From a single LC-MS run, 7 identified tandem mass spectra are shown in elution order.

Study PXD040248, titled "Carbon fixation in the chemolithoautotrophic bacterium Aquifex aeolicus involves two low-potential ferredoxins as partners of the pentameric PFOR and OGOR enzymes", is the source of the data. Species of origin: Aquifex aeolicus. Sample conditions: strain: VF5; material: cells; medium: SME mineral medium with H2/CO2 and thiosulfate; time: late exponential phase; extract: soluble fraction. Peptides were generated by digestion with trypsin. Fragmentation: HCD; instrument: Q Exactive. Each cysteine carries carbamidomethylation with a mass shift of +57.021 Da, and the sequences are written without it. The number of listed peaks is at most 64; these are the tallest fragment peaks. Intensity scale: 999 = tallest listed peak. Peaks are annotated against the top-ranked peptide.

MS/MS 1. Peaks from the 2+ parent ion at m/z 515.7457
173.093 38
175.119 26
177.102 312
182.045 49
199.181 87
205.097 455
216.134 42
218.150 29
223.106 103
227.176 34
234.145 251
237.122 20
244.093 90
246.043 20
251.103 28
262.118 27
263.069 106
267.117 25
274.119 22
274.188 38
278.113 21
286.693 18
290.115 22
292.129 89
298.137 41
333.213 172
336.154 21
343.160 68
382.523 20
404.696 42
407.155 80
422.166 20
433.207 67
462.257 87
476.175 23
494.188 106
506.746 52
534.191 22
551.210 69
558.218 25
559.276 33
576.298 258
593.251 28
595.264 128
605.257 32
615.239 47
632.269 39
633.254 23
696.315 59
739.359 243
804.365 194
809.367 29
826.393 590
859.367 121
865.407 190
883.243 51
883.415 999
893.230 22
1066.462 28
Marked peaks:
177.102  a_2
205.097  b_2
216.134  y_2-18
223.106  SY-28 internal
234.145  y_2
244.093  NE internal
251.103  SY internal
274.119  b_3-18
278.113  YN internal
292.129  b_3
333.213  y_3
343.160  NEV internal
404.696  y_7-18^2
407.155  YNE internal
422.166  GSYN internal
433.207  y_8-18^2
462.257  y_4
494.188  SYNE internal
506.746  parent-18^2
559.276  y_5-17
576.298  y_5
739.359  y_6
809.367  y_7-17
826.393  y_7
865.407  y_8-18
883.415  y_8
Potential peptides:
#1 FGSYNEVSK | 0.99
Matched intensity: 74% | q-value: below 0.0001

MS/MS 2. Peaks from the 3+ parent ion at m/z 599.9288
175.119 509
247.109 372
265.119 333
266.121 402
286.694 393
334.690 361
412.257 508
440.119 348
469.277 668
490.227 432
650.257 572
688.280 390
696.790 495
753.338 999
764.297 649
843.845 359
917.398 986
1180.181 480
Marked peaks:
175.119  y_1
265.119  a_2
490.227  y_4
650.257  y_5
688.280  y_11-17^2
696.790  y_11^2
753.338  y_12^2
764.297  y_6
917.398  b_7-18
Potential peptides:
#1 EYIEREDVNCGEER | 0.90
Matched intensity: 58% | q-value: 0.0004

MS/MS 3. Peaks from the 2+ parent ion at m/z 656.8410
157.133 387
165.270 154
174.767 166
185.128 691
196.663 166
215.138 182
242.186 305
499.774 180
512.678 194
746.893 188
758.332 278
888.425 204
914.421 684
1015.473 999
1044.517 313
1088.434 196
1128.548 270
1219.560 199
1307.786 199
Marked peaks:
157.133  a_2
185.128  b_2
215.138  LT internal
758.332  y_6
914.421  y_8
1015.473  y_9
1128.548  y_10
Potential peptides:
#1 LALTGVEEHTDK | 0.90
Matched intensity: 59% | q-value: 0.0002

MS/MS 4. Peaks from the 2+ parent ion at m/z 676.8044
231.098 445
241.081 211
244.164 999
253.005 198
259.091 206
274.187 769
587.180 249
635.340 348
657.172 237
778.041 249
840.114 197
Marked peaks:
231.098  a_2
241.081  b_2-18
244.164  y_2
259.091  b_2
587.180  b_5-18
635.340  y_5
Potential peptides:
#1 EEGCEIYEVPK | 0.90
Matched intensity: 60% | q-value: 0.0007

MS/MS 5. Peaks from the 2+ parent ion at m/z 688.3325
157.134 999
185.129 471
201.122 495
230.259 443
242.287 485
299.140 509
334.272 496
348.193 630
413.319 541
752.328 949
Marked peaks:
157.134  a_2
185.129  b_2
348.193  b_3
752.328  y_8
Potential peptides:
#1 AIYYLGEAGM[Oxidation]GSK | 0.90
Matched intensity: 51% | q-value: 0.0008

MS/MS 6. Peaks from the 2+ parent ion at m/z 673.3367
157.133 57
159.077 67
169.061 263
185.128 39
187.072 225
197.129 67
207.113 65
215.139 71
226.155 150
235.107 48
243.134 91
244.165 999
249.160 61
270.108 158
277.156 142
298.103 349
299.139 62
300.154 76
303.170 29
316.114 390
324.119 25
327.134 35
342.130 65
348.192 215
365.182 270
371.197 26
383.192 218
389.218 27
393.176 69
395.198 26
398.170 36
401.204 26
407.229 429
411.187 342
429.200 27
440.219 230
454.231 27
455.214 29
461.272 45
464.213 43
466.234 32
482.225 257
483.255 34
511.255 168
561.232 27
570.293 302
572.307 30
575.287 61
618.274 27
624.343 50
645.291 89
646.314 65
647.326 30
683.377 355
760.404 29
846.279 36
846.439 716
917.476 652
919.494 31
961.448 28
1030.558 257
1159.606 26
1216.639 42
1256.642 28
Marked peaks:
157.133  LA-28 internal
159.077  a_2
169.061  b_2-18
185.128  LA internal
187.072  b_2
207.113  AY-28 internal
215.139  EL-28 internal
226.155  y_2-18
235.107  AY internal
243.134  EL internal
244.165  y_2
249.160  YI-28 internal
277.156  YI internal
298.103  b_3-18
299.139  YY-28 internal
300.154  GEL internal
316.114  b_3
327.134  YY internal
348.192  LAY internal
389.218  y_3-18
401.204  a_4
407.229  y_3
411.187  b_4-18
429.200  b_4
440.219  YIY internal
482.225  b_5-18
511.255  AYIY internal
570.293  y_4
645.291  b_6-18
683.377  y_5
846.439  y_6
917.476  y_7
1030.558  y_8
1159.606  y_9
Potential peptides:
#1 EGELAYIYYPK | 0.99
Matched intensity: 81% | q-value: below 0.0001

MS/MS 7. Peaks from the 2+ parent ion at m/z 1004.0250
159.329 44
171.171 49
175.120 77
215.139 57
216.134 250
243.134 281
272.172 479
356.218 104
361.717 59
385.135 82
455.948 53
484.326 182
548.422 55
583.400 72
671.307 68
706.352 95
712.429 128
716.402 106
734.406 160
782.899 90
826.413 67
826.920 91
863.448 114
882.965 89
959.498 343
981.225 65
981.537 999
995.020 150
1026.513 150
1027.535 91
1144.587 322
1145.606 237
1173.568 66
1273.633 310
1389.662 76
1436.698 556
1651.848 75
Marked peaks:
175.120  y_1
215.139  a_2
216.134  SK internal
243.134  b_2
356.218  b_3
484.326  y_4
583.400  y_5
712.429  y_6
716.402  b_6-18
734.406  b_6
782.899  y_13^2
826.413  y_14^2
826.920  y_14^2 iso1
863.448  b_7
882.965  y_15^2
981.537  y_9
995.020  parent-18^2
1026.513  b_8
1144.587  y_10
1273.633  y_11
1436.698  y_12
1651.848  y_14
Potential peptides:
#1 ELLSKYEYPGDEVPVIR | 0.99
Matched intensity: 70% | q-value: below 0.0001